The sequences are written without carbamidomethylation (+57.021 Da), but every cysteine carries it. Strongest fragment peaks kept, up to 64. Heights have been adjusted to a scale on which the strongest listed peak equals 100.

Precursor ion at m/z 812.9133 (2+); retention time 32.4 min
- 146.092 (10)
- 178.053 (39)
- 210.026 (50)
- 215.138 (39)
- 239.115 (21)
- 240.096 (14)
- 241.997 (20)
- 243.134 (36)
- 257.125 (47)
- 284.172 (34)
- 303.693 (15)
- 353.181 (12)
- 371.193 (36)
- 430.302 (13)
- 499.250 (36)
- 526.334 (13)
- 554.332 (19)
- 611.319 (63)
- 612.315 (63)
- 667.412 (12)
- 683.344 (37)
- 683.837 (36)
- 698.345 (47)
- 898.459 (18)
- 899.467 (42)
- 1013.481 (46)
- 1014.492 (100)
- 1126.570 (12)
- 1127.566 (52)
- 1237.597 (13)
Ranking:
- LEQQIDSLSPETHK, 99%
Modified residues: none | Molecular formula: C69H113N19O26 | Calculated mass: 1623.8104 Da | Precursor error: +1.0 ppm | Share of listed intensity explained: 60% | Backbone bonds with an ion: 8 of 13 | From protein: Polyribonucleotide nucleotidyltransferase (pnp, A0A9R0UBP2) | Protein positions: 392-405 | Organism: Amycolatopsis mediterranei | Measured neutral mass: 1623.812 Da
Explained peaks: a2 215.138, internal-TH 239.115, b2 243.134, internal-QQ 257.125, y2 284.172, b3-H2O 353.181, b3 371.193, b4 499.250, y5 611.319, y12-NH3^2 683.344, y6 698.345, y8 898.459, y9 1013.481, b9 1014.492, y10 1126.570, y11-NH3 1237.597

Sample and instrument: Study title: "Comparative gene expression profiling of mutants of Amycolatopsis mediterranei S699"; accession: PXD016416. This sample is of Amycolatopsis mediterranei S699 origin. The sample: material: cells. Protein cleavage by trypsin. Run on Q Exactive.